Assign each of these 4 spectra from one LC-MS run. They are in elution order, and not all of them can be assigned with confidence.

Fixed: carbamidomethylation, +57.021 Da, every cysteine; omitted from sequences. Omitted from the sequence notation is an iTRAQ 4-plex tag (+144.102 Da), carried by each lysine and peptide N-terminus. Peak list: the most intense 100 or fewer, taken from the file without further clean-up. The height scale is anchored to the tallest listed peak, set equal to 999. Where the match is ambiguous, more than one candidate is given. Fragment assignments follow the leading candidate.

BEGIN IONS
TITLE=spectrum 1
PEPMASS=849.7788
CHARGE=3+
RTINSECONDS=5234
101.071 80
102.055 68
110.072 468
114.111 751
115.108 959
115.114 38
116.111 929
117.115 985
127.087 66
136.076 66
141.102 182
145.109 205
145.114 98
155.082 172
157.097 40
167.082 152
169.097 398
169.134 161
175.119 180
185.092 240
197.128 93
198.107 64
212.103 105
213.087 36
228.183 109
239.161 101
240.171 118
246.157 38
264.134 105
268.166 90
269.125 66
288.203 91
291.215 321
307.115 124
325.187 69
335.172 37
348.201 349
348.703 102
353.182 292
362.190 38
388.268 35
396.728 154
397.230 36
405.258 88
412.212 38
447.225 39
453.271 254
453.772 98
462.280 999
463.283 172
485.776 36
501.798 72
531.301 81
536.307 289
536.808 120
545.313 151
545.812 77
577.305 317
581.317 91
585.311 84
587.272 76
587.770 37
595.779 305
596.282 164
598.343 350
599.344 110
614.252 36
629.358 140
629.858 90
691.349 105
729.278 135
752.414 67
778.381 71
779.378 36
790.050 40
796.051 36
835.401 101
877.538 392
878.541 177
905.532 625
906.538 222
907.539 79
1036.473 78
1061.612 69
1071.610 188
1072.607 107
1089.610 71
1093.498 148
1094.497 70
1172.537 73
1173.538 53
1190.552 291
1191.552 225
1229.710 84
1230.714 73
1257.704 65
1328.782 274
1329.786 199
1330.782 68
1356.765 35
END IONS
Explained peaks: 291.215: y1 +K | 405.258: y2 +N | 462.280: y3 +G | 577.305: y4 +N(+0.98) | 691.349: y5 +N | 778.381: y6 +S | 835.401: y7 +G | 1036.473: y10 +GGS | 1093.498: y11 +G | 1190.552: y12 +P | 595.779: y12++ | 598.343: b4 | 348.201: b5++ +P | 396.728: b6++ +P | 905.532: b7 +L | 453.271: b7++ | 501.798: b8++ +P | 1089.610: b9 +S | 545.313: b9++ | 1257.704: b11 +PA | 629.358: b11++ | 1356.765: b12 +V | 1172.537: y12-H2O | 587.272: y12-NH3++ | 581.317: b4-NH3 | 1071.610: b9-H2O | 536.307: b9-H2O++ | 877.538: a7 | 1229.710: a11 | 1328.782: a12 | 127.087: PG-CO internal | 141.102: PA-CO internal | 155.082: PG internal | 157.097: PS-CO internal | 167.082: PS-H2O internal | 169.097: PA internal | 169.134: VP-CO internal | 185.092: PS internal | 197.128: VP internal | 212.103: PGG internal | 268.166: PAV internal | 269.125: PGGG internal | 325.187: AVPG internal | 353.182: PSPA internal | 102.055: Imm-E | 145.109: cleaved tag | 114.111: reporter ion | 115.108: reporter ion | 115.114: reporter ion | 116.111: reporter ion | 117.115: reporter ion | 348.703: b5++ isotope | 397.230: b6++ isotope | 453.772: b7++ isotope | 463.283: y3 isotope | 536.808: b9-H2O++ isotope | 545.812: b9++ isotope | 587.770: y12-NH3++ isotope | 596.282: y12++ isotope | 599.344: b4 isotope | 629.858: b11++ isotope | 779.378: y6 isotope | 878.541: a7 isotope | 906.538: b7 isotope | 907.539: b7 2nd isotope | 1072.607: b9-H2O isotope | 1094.497: y11 isotope | 1173.538: y12-H2O isotope | 1191.552: y12 isotope | 1230.714: a11 isotope | 1329.786: a12 isotope | 1330.782: a12 2nd isotope
Top hit: RPAEPPLPSPAVPGGGSGSNN(+0.98)GNK selected as M+1 90%
Monoisotopic mass: 2545.3128 Da | Share of listed intensity explained: 86% | Backbone bonds with an ion: 17 of 23 | Precursor neutral mass: 2546.315 Da (M+1 peak)

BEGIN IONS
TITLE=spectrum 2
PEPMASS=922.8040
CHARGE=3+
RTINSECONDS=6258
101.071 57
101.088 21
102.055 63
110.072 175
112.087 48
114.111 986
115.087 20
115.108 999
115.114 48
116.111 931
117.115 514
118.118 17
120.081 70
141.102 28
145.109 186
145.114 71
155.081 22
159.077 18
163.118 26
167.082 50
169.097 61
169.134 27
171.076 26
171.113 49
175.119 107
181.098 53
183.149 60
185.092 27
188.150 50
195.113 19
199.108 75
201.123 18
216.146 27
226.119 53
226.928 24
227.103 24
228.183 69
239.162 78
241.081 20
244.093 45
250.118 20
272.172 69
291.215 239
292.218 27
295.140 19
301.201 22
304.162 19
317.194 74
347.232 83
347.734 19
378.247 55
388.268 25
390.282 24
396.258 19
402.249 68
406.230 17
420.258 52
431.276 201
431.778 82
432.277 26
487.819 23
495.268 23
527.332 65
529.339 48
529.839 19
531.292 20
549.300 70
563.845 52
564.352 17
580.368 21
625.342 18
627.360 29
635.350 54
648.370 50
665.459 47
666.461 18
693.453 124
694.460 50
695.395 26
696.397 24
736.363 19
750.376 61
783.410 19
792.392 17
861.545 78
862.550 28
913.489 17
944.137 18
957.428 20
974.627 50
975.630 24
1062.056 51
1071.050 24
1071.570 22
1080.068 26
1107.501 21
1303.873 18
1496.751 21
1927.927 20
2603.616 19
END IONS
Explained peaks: 291.215: y1 +K | 378.247: y2 +S | 580.368: b2 +KY | 693.453: b3 +L | 347.232: b3++ | 861.545: b5 +PA | 431.276: b5++ | 974.627: b6 +I | 487.819: b6++ | 549.300: y4-NH3 | 635.350: y5-H3PO4 | 750.376: y6-H3PO4 | 1107.501: y9-H3PO4 | 529.339: b7-H2O++ | 665.459: a3 | 102.055: Imm-E | 145.109: cleaved tag | 114.111: reporter ion | 115.108: reporter ion | 115.114: reporter ion | 116.111: reporter ion | 117.115: reporter ion | 118.118: reporter ion isotope | 292.218: y1 isotope | 347.734: b3++ isotope | 431.778: b5++ isotope | 432.277: b5++ 2nd isotope | 529.839: b7-H2O++ isotope | 666.461: a3 isotope | 694.460: b3 isotope | 862.550: b5 isotope | 975.630: b6 isotope
Top hit: KYLPAITSTPTVNENDS(+79.97)STSK selected as M+1 35% / KYLPAITSTPTVNENDSS(+79.97)TSK selected as M+1 35% / KYLPAITSTPTVNENDSST(+79.97)SK selected as M+1 20%
Same sequence; the site is what is uncertain.
Taxon: Mus musculus | Precursor neutral mass: 2765.390 Da (M+1 peak)

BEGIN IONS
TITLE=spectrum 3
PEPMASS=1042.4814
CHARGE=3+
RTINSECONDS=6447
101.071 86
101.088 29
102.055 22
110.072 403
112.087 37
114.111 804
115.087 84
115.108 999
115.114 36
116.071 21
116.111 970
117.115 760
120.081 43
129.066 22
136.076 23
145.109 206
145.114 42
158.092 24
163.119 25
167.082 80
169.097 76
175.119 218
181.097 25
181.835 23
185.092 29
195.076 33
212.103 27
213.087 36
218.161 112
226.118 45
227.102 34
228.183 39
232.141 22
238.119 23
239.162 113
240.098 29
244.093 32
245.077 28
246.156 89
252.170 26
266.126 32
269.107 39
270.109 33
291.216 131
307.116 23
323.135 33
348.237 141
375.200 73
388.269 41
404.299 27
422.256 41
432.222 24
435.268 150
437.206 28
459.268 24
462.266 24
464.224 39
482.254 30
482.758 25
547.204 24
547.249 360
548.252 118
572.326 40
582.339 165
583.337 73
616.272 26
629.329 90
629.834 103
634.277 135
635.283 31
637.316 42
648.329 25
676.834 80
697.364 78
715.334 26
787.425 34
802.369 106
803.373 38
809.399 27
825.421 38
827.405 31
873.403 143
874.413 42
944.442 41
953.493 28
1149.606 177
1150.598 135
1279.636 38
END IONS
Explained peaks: 291.216: y1 +K | 348.237: y2 +G | 435.268: y3 +S | 582.339: y4 +F | 697.364: y5 +D | 825.421: y6 +Q | 953.493: y7 +Q | 1149.606: y9 +PV | 246.156: b1 +T | 375.200: b2 +E | 432.222: b3 +G | 547.249: b4 +D | 634.277: b5 +S | 802.369: b7 +PA | 873.403: b8 +A | 944.442: b9 +A | 616.272: b5-H2O | 218.161: a1 | 167.082: SP-H2O internal | 169.097: PA internal | 185.092: SP internal | 226.118: PQ internal | 227.102: EP internal | 244.093: QD internal | 266.126: HQ internal | 269.107: MH internal | 101.071: Imm-Q | 102.055: Imm-E | 110.072: Imm-H | 120.081: Imm-F | 145.109: cleaved tag | 114.111: reporter ion | 115.108: reporter ion | 115.114: reporter ion | 116.111: reporter ion | 117.115: reporter ion | 548.252: b4 isotope | 583.337: y4 isotope | 635.283: b5 isotope | 803.373: b7 isotope | 874.413: b8 isotope
Top hit: TEGDSPAAALS(+79.97)PQMHQEPVQQDFSGK selected as M+2 75% / TEGDSPAAALS(+79.97)PQ(+0.98)MHQEPVQQDFSGK selected as M+1 15% / TEGDSPAAALS(+79.97)PQMHQ(+0.98)EPVQQDFSGK selected as M+1 10%
The extra dalton could be deamidation or an isotope peak.
Taxon: Mus musculus | Precursor neutral mass: 3124.422 Da (M+2 peak)

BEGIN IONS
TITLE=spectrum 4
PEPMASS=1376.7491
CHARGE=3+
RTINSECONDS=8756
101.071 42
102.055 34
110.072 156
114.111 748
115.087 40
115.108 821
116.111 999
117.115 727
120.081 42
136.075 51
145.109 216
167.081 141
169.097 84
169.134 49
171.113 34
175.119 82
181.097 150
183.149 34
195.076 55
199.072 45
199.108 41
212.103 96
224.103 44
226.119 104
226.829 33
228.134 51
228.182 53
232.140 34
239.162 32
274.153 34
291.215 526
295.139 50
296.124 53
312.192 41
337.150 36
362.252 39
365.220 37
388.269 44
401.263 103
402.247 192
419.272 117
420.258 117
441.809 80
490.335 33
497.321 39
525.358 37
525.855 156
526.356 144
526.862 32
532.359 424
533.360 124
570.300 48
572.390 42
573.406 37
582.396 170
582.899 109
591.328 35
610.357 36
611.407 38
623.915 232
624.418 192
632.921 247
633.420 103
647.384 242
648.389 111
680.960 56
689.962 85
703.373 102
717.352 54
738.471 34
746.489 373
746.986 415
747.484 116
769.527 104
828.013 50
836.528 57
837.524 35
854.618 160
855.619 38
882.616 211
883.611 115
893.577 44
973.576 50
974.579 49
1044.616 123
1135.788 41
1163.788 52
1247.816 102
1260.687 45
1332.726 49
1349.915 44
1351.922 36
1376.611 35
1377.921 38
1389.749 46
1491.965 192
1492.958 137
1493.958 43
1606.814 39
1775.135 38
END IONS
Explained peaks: 291.215: y1 +K | 419.272: y2 +Q | 532.359: y3 +L | 647.384: y4 +D | 973.576: y7 +NLV | 1044.616: y8 +A | 1260.687: y10 +SE | 573.406: b2 +RK | 769.527: b4 +PV | 882.616: b5 +L | 441.809: b5++ | 490.335: b6++ +P | 525.855: b7++ +A | 1163.788: b8 +L | 582.396: b8++ | 632.921: b9++ +T | 1491.965: b11 +IN | 746.489: b11++ | 401.263: y2-H2O | 402.247: y2-NH3 | 365.220: y5-NH3++ | 1247.816: b9-NH3 | 623.915: b9-H2O++ | 836.528: b13-H3PO4++ | 1389.749: b24-NH3++ | 854.618: a5 | 1135.788: a8 | 169.097: PA internal | 171.113: PT-CO internal | 181.097: PT-H2O internal | 199.108: PT internal | 212.103: NP internal | 228.134: IN internal | 610.357: PALTIN internal | 101.071: Imm-Q | 102.055: Imm-E | 145.109: cleaved tag | 114.111: reporter ion | 115.108: reporter ion | 116.111: reporter ion | 117.115: reporter ion | 526.356: b7++ isotope | 526.862: b7++ 2nd isotope | 533.360: y3 isotope | 582.899: b8++ isotope | 624.418: b9-H2O++ isotope | 633.420: b9++ isotope | 648.389: y4 isotope | 746.986: b11++ isotope | 747.484: b11++ 2nd isotope | 855.619: a5 isotope | 974.579: y7 isotope | 1492.958: b11 isotope | 1493.958: b11 2nd isotope
Top hit: RKPVLPALTINPT(+79.97)IAEGPSPTSEGASEANLVDLQK selected as M+2 30% / RKPVLPALTINPTIAEGPSPTS(+79.97)EGASEANLVDLQK selected as M+2 25% / RKPVLPALTINPTIAEGPS(+79.97)PTSEGASEANLVDLQK selected as M+2 20% / RKPVLPALTINPTIAEGPSPT(+79.97)SEGASEANLVDLQK selected as M+2 15%
Same sequence; the site is what is uncertain.
Taxon: Mus musculus | Precursor neutral mass: 4127.225 Da (M+2 peak)

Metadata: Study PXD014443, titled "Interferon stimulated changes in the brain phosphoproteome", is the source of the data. The specimen is from Mus musculus. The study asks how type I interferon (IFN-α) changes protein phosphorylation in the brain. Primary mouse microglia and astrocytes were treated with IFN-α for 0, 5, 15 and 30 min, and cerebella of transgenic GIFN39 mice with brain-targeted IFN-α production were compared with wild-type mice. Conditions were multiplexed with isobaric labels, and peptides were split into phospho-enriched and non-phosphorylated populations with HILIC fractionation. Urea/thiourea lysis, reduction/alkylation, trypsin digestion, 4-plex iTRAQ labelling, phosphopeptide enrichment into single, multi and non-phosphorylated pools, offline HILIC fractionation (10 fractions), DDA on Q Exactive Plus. The sample: material: primary astrocytes; extract: singly phosphorylated peptides; fraction: 2. Proteins were proteolysed with trypsin.